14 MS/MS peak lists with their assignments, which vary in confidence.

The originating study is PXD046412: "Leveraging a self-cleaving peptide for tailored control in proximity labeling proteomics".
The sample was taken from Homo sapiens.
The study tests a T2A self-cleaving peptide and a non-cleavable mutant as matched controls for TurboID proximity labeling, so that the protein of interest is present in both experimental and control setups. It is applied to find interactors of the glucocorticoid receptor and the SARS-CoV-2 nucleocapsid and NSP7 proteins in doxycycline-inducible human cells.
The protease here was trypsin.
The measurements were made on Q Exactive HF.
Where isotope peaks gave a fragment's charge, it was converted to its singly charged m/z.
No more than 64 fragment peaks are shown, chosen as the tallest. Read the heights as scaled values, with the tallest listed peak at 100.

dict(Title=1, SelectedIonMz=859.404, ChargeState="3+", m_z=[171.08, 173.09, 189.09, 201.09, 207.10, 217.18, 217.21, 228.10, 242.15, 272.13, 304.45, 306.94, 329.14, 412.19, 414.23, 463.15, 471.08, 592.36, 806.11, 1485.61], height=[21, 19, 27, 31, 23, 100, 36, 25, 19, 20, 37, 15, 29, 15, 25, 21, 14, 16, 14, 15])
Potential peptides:
1. AEQQQREEAGGEAAAAAAAERGEM[+15.9949]K at M+1 [very weak]
Peak annotations: 201.09 is b2, 329.14 is b3, 173.09 is a2

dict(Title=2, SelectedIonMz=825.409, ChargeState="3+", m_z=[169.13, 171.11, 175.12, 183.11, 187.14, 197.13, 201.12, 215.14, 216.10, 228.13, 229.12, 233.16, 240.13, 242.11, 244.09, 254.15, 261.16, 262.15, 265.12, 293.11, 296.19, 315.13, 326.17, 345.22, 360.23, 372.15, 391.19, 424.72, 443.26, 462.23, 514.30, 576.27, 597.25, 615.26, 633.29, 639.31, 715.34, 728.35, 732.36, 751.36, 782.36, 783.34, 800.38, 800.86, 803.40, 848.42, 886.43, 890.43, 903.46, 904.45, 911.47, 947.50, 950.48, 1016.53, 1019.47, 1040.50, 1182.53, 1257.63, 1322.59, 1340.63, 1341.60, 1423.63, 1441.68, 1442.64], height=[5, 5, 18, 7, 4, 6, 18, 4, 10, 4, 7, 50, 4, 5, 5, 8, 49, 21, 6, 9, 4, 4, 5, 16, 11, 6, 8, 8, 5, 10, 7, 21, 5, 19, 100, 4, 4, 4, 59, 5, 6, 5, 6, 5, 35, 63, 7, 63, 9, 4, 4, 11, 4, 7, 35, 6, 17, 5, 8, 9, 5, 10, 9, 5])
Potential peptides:
1. VENGEGTIPVESSDIVPTW[+3.9949]DGIR [weak]
Peak annotations: 175.12 is y1, 345.22 is y3, 848.42 is y7, 424.72 is y7^2+, 229.12 is b2, 800.38 is b8, 633.29 is y5-NH3, 782.36 is b8-H2O, 783.34 is b8-NH3, 201.12 is a2, 244.09 is int(GEG), 326.17 is int(PVE), 615.26 is int(PVESSD)

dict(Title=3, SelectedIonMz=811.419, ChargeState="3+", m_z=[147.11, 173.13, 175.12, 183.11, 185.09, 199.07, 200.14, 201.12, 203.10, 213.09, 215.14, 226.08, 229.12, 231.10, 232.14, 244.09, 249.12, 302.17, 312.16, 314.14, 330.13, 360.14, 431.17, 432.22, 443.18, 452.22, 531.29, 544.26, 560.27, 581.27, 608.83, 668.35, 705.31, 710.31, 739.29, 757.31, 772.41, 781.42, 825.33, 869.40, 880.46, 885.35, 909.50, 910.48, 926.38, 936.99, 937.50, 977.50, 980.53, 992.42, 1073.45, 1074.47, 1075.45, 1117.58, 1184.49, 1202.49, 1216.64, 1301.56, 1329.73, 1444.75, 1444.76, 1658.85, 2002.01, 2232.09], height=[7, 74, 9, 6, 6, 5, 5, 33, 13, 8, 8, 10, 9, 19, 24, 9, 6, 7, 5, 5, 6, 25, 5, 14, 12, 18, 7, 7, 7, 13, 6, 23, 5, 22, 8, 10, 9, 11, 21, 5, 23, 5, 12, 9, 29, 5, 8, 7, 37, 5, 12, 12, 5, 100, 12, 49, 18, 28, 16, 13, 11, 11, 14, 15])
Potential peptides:
1. TVTEEITDVDLVHAQIHVAEGR [very strong]
Share of listed intensity explained: 60%; Residues the ladder does not order: T1-V2, A19-E20
Peak annotations: 175.12 is y1, 232.14 is y2, 432.22 is y4, 531.29 is y5, 668.35 is y6, 781.42 is y7, 909.50 is y8, 980.53 is y9, 1117.58 is y10, 1216.64 is y11, 608.83 is y11^2+, 1329.73 is y12, 1444.76 is y13, 772.41 is y14^2+, 1658.85 is y15, 880.46 is y16^2+, 936.99 is y17^2+, 2002.01 is y18, 2232.09 is y20, 201.12 is b2, 302.17 is b3, 183.11 is b2-H2O, 173.13 is a2, 203.10 is int(TE-CO), 213.09 is int(TE-H2O), 215.14 is int(IT), 229.12 is int(DL), 231.10 is int(TE), 330.13 is int(DVD), 360.14 is int(TEE), 431.17 is int(TDVD)

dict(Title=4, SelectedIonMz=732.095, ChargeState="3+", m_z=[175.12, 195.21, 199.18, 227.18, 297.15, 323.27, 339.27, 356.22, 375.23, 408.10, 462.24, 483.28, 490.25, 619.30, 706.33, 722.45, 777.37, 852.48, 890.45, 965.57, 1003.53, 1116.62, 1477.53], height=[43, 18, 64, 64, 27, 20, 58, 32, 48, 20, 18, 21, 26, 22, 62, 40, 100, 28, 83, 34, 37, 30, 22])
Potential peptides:
1. LLELSPAQLLLLLASEDSLR [very strong]
Share of listed intensity explained: 77%; Residues the ladder does not order: L4-Q8, S18-L19
Peak annotations: 175.12 is y1, 375.23 is y3, 490.25 is y4, 619.30 is y5, 706.33 is y6, 777.37 is y7, 890.45 is y8, 1003.53 is y9, 1116.62 is y10, 227.18 is b2, 356.22 is b3, 852.48 is b8, 965.57 is b9, 199.18 is a2, 297.15 is int(PAQ)

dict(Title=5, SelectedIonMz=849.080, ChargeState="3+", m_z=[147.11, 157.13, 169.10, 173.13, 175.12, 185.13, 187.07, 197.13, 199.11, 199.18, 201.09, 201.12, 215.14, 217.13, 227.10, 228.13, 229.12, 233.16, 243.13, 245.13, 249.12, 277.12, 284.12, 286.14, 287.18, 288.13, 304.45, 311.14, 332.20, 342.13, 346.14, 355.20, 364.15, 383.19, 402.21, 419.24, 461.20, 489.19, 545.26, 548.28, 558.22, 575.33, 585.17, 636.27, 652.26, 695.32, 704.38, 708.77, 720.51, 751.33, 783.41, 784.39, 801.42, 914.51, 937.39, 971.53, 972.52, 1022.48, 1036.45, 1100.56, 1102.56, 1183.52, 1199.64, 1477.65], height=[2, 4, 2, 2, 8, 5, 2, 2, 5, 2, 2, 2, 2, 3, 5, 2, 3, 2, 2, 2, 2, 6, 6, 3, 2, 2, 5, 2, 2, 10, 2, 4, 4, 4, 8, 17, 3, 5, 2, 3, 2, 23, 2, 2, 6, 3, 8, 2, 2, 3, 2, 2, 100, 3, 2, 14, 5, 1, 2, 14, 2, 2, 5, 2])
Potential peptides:
1. ALFESFPEDFYVEGLPEGVPFR [very strong]
Share of listed intensity explained: 84%; Residues the ladder does not order: A1-L2, E4-S5, F6-D9, G18-V19, P20-F21
Peak annotations: 175.12 is y1, 419.24 is y3, 575.33 is y5, 704.38 is y6, 801.42 is y7, 914.51 is y8, 971.53 is y9, 1100.56 is y10, 1199.64 is y11, 185.13 is b2, 332.20 is b3, 548.28 is b5, 1036.45 is b9, 1183.52 is b10, 402.21 is y3-NH3, 783.41 is y7-H2O, 784.39 is y7-NH3, 157.13 is a2, 187.07 is int(EG), 197.13 is int(VP), 199.11 is int(PE-CO), 201.12 is int(VE-CO), 217.13 is int(FP-CO), 227.10 is int(PE), 229.12 is int(VE), 245.13 is int(FP), 249.12 is int(FE-CO), 277.12 is int(FE), 284.12 is int(PEG), 286.14 is int(VEG), 311.14 is int(FY), 342.13 is int(PED), 346.14 is int(FES-H2O), 364.15 is int(FES), 383.19 is int(PEGV), 461.20 is int(ESFP), 489.19 is int(FPED), 652.26 is int(PEDFY), 751.33 is int(PEDFYV)

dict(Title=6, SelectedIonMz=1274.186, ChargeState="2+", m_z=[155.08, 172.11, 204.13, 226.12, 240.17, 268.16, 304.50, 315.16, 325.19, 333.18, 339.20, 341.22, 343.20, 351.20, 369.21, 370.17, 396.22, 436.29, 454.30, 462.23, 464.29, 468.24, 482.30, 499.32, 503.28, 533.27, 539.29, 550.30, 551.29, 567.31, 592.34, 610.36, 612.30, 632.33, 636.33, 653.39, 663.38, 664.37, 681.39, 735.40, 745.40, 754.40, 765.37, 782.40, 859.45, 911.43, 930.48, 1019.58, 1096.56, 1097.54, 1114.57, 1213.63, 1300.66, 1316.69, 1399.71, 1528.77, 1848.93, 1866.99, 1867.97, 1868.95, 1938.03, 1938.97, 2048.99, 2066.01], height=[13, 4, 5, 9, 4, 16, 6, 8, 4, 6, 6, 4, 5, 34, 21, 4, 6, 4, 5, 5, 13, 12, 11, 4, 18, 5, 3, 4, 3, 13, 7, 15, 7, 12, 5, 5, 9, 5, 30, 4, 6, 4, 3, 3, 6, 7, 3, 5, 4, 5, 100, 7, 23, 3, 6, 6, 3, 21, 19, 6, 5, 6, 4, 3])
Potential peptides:
1. PGLTIQAPQLEVSVPSANIEGLEGK [very strong]
Share of listed intensity explained: 80%; Residues the ladder does not order: P1-G2, P8-L10, E11-V12, P15-S16, G21-L22, G24-K25
Peak annotations: 204.13 is y2, 333.18 is y3, 503.28 is y5, 632.33 is y6, 745.40 is y7, 859.45 is y8, 930.48 is y9, 1114.57 is y11, 1213.63 is y12, 1300.66 is y13, 1528.77 is y15, 1866.99 is y18, 1938.03 is y19, 155.08 is b2, 268.16 is b3, 369.21 is b4, 482.30 is b5, 610.36 is b6, 681.39 is b7, 1019.58 is b10, 315.16 is y3-H2O, 1096.56 is y11-H2O, 1097.54 is y11-NH3, 351.20 is b4-H2O, 464.29 is b5-H2O, 592.34 is b6-H2O, 663.38 is b7-H2O, 664.37 is b7-NH3, 240.17 is a3, 341.22 is a4, 454.30 is a5, 653.39 is a7, 226.12 is int(PQ), 325.19 is int(TIQ-H2O), 339.20 is int(PQL), 343.20 is int(TIQ), 370.17 is int(PSAN), 468.24 is int(PQLE), 567.31 is int(PQLEV), 612.30 is int(PSANIE)

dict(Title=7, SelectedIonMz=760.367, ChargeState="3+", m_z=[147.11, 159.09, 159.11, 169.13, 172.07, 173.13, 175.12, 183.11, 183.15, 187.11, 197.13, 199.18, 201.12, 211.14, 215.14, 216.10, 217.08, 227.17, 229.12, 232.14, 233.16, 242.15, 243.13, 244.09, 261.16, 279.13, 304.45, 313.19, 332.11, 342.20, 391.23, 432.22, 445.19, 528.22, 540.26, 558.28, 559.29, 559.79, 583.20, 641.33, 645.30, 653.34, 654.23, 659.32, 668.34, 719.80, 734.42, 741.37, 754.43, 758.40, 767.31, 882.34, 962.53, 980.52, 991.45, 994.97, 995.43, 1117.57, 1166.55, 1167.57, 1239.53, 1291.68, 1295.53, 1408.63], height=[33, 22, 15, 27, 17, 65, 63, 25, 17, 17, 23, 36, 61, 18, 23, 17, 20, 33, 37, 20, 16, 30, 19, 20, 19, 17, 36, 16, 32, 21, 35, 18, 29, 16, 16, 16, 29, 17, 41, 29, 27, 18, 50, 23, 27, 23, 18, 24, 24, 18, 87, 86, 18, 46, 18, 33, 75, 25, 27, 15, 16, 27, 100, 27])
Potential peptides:
1. VTSEDLILIGNELDLAC[+119.0041]GER [strong]
Share of listed intensity explained: 42%; Residues the ladder does not order: V1-T2, S3-L6, G10-E12, C17-E19
Peak annotations: 175.12 is y1, 583.20 is y4, 654.23 is y5, 767.31 is y6, 882.34 is y7, 995.43 is y8, 1295.53 is y11, 1408.63 is y12, 201.12 is b2, 645.30 is b6, 758.40 is b7, 183.11 is b2-H2O, 173.13 is a2, 332.11 is int(SED), 342.20 is int(DLI), 445.19 is int(SEDL)

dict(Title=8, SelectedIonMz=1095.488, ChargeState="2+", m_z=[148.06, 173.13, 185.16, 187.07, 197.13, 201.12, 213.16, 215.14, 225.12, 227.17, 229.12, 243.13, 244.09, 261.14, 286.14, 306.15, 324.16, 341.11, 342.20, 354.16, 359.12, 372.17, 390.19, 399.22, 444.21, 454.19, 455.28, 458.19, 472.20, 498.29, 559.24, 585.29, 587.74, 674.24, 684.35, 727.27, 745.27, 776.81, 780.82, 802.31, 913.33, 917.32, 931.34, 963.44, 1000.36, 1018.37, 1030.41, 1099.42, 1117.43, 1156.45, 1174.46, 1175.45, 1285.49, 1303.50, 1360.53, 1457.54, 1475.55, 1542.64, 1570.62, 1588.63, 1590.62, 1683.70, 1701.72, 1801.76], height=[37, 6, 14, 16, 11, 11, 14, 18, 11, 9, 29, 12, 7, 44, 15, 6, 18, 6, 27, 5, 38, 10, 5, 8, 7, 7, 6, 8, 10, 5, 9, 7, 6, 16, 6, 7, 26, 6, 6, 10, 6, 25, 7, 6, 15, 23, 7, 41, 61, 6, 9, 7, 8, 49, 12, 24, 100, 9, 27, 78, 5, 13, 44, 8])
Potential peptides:
1. SVHC[+119.0041]QAGDTVGEGDLLVELE [strong]
Share of listed intensity explained: 83%; Residues the ladder does not order: S1-H3, C4-Q5, G7-D8
Peak annotations: 148.06 is y1, 261.14 is y2, 390.19 is y3, 324.16 is b3, 674.24 is b5, 745.27 is b6, 917.32 is b8, 1018.37 is b9, 1117.43 is b10, 1174.46 is b11, 587.74 is b11^2+, 1303.50 is b12, 1360.53 is b13, 1475.55 is b14, 1588.63 is b15, 1701.72 is b16, 243.13 is y2-H2O, 372.17 is y3-H2O, 306.15 is b3-H2O, 727.27 is b6-H2O, 1000.36 is b9-H2O, 1099.42 is b10-H2O, 1156.45 is b11-H2O, 1285.49 is b12-H2O, 1457.54 is b14-H2O, 1570.62 is b15-H2O, 1683.70 is b16-H2O, 173.13 is int(TV-CO), 185.16 is int(LV-CO), 187.07 is int(GE), 201.12 is int(TV), 213.16 is int(LV), 227.17 is int(LL), 229.12 is int(DL), 244.09 is int(AGD), 286.14 is int(VGE), 342.20 is int(DLL), 359.12 is int(GEGD), 399.22 is int(GDLL), 455.28 is int(LLVE)

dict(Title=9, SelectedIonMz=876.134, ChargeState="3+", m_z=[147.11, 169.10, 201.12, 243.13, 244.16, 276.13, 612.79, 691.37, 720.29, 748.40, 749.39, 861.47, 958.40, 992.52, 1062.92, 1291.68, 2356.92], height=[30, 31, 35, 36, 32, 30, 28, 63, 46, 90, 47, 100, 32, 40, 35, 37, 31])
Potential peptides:
1. SKPEFLETVFLLETMLGGPQYVK [strong]
Share of listed intensity explained: 58%; Residues the ladder does not order: S1-L11, L12-T14, G18-V22
Peak annotations: 147.11 is y1, 691.37 is y6, 748.40 is y7, 861.47 is y8, 992.52 is y9, 1291.68 is b11, 201.12 is int(TV), 243.13 is int(LE)

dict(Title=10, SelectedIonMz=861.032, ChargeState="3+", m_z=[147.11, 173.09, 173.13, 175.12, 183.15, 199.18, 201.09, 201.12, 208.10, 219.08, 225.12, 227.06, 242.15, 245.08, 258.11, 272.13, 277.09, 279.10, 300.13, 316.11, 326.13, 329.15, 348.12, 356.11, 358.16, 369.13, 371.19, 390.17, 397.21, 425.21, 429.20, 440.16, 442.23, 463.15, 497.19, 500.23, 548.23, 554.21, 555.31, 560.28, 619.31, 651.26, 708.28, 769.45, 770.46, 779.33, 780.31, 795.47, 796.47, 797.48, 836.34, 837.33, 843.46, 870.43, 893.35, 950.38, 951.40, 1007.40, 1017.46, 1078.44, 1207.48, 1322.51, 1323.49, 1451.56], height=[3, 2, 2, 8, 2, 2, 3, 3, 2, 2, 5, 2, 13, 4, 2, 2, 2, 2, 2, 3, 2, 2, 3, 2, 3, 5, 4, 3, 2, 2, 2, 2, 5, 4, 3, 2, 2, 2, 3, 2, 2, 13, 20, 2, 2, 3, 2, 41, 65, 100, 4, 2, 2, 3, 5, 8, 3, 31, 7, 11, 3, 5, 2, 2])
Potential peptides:
1. LQEALDAEM[+15.9949]LEDEAGGGGAGPGGAC[+119.0041]K [strong]
Share of listed intensity explained: 40%; Residues the ladder does not order: L1-Q2, D6-E8
Peak annotations: 147.11 is y1, 369.13 is y2, 440.16 is y3, 497.19 is y4, 554.21 is y5, 651.26 is y6, 326.13 is y6^2+, 708.28 is y7, 779.33 is y8, 390.17 is y8^2+, 836.34 is y9, 893.35 is y10, 950.38 is y11, 1007.40 is y12, 1078.44 is y13, 1207.48 is y14, 1322.51 is y15, 1451.56 is y16, 242.15 is b2, 371.19 is b3, 442.23 is b4, 555.31 is b5, 870.43 is b8, 1017.46 is b9, 225.12 is b2-NH3, 425.21 is b4-NH3, 258.11 is int(EAG), 316.11 is int(DAE), 329.15 is int(QEA), 348.12 is int(AEM[+15.9949]), 429.20 is int(EALD), 463.15 is int(DAEM[+15.9949])

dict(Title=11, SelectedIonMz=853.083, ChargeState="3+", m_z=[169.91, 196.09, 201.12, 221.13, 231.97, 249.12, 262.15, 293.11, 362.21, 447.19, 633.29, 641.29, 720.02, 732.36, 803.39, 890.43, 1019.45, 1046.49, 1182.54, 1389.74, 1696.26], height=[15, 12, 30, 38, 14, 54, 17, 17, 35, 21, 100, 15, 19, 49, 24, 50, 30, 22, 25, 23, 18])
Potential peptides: no peptide assigned

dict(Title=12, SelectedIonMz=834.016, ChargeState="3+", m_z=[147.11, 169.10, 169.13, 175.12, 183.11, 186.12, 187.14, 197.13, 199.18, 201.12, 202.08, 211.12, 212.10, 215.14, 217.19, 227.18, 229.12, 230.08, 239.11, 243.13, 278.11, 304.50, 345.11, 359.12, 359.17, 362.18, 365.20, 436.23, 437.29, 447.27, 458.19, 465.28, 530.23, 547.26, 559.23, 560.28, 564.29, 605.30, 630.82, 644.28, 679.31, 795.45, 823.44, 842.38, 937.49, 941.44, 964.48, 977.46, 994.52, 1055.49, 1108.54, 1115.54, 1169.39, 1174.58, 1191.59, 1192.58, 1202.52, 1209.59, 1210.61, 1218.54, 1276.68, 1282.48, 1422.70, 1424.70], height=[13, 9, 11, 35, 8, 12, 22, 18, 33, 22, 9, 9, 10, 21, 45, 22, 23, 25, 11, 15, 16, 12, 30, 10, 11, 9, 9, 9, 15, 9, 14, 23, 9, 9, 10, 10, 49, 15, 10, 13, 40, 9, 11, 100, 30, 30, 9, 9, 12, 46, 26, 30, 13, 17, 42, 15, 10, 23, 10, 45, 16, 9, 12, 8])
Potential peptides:
1. GM[+15.9949]DSGFAGGEDEIYNVYDQAW[+3.9949]R [weak]
Peak annotations: 175.12 is y1, 365.20 is y2, 436.23 is y3, 564.29 is y4, 679.31 is y5, 842.38 is y6, 941.44 is y7, 1055.49 is y8, 1218.54 is y9, 1169.39 is b12, 1282.48 is b13, 547.26 is y4-NH3, 359.12 is int(GGED)

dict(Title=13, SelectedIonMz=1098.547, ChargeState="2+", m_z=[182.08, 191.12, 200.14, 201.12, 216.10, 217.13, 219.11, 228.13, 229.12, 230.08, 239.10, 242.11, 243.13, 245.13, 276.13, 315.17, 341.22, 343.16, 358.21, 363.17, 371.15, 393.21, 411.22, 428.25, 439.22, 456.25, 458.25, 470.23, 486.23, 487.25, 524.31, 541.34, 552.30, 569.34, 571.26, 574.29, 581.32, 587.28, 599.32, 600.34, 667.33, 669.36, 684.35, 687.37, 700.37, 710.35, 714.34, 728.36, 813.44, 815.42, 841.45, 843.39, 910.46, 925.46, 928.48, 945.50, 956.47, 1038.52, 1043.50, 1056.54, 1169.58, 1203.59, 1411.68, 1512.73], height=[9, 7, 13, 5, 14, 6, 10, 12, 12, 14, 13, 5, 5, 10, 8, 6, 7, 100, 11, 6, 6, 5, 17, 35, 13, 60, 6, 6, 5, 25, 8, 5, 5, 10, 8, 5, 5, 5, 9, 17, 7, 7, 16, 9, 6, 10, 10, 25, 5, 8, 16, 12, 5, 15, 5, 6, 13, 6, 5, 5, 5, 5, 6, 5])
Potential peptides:
1. IDNLIDPGSPFLELSQFAGY [very strong]
Share of listed intensity explained: 57%; Residues the ladder does not order: I1-D2, P7-S9, P10-F11, L12-A18
Peak annotations: 182.08 is y1, 239.10 is y2, 1512.73 is y14, 229.12 is b2, 343.16 is b3, 456.25 is b4, 569.34 is b5, 684.35 is b6, 925.46 is b9, 1169.58 is b11, 439.22 is b4-NH3, 552.30 is b5-NH3, 667.33 is b6-NH3, 201.12 is a2, 315.17 is a3, 428.25 is a4, 541.34 is a5, 242.11 is int(PGS), 276.13 is int(FAG), 341.22 is int(NLI), 358.21 is int(PFL), 363.17 is int(SQF), 486.23 is int(PGSPF), 487.25 is int(PFLE), 599.32 is int(PGSPFL), 600.34 is int(PFLEL), 687.37 is int(PFLELS)

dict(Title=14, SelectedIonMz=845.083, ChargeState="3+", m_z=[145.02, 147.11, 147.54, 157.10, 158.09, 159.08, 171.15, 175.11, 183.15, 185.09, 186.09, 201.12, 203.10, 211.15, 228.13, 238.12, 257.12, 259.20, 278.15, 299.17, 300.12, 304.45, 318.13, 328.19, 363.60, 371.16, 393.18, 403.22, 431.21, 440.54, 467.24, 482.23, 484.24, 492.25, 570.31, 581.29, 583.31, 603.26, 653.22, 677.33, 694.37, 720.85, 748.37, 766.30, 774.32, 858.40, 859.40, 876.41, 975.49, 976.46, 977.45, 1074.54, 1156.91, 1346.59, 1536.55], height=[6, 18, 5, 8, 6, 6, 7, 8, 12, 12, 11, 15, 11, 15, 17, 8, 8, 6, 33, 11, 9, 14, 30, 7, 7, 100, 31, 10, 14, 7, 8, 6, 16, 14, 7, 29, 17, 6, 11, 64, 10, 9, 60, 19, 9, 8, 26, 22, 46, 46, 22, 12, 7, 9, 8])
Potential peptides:
1. TTDLC[+119.0041]IPLPSADLVVQAGQVDMK [strong]
Share of listed intensity explained: 81%; Residues the ladder does not order: P7-L8, P9-D12, G18-Q19
Peak annotations: 147.11 is y1, 278.15 is y2, 393.18 is y3, 492.25 is y4, 677.33 is y6, 748.37 is y7, 876.41 is y8, 975.49 is y9, 1074.54 is y10, 203.10 is b2, 318.13 is b3, 431.21 is b4, 653.22 is b5, 766.30 is b6, 976.46 is b8, 1346.59 is b12, 858.40 is y8-H2O, 859.40 is y8-NH3, 185.09 is b2-H2O, 300.12 is b3-H2O, 175.11 is a2, 403.22 is a4, 158.09 is int(GQ-CO), 159.08 is int(SA), 183.15 is int(IP-CO), 186.09 is int(GQ), 211.15 is int(IP), 228.13 is int(VQ), 257.12 is int(QAG), 299.17 is int(VQA), 371.16 is int(PSAD), 484.24 is int(PSADL), 581.29 is int(PLPSAD), 583.31 is int(PSADLV)